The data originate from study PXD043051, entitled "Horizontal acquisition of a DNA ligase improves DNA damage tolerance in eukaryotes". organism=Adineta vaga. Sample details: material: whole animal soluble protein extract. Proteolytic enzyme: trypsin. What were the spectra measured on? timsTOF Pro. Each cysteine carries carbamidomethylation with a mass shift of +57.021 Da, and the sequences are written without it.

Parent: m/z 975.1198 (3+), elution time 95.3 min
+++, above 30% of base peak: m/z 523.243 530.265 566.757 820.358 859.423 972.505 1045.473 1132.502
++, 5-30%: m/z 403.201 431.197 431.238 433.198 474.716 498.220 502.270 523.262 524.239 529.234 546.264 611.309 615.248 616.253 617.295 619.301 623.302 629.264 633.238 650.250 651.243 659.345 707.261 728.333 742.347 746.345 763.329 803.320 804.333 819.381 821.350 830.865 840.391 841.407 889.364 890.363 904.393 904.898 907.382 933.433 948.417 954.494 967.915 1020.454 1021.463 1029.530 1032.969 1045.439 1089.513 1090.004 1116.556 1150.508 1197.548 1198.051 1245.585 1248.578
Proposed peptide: ADIMVSELLGSFGDNELSPECLDGAQR [confident]
Mods: only the fixed ones
Formula: C122H195N33O46S2
Precursor mass error: +0.0 ppm
Explained intensity: 74%
Cleavages seen: 17 of 26
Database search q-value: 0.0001
What each peak is:
1045.473,y9
523.243,y9(2+)
1132.502,y10
859.423,b8
566.757,y10(2+)
972.505,b9
530.265,b5
546.264,y5
431.197,b4
659.345,y6
746.345,b7
819.381,y7
1198.051,y22(2+) iso1
948.417,y8
728.333,b7-18
1029.530,b10
1032.969,y19(2+)
431.238,y4
904.898,y16(2+) iso1
1197.548,y22(2+)
617.295,b6
623.302,y11(2+)
502.270,a5
841.407,b8-18
1116.556,b11
1245.585,y11
403.201,a4
529.234,y5-17
904.393,y16(2+)
954.494,b9-18
830.865,y15(2+)
967.915,y18-17(2+)
1089.513,y20(2+)
615.248,internal-PECLD
474.716,y8(2+)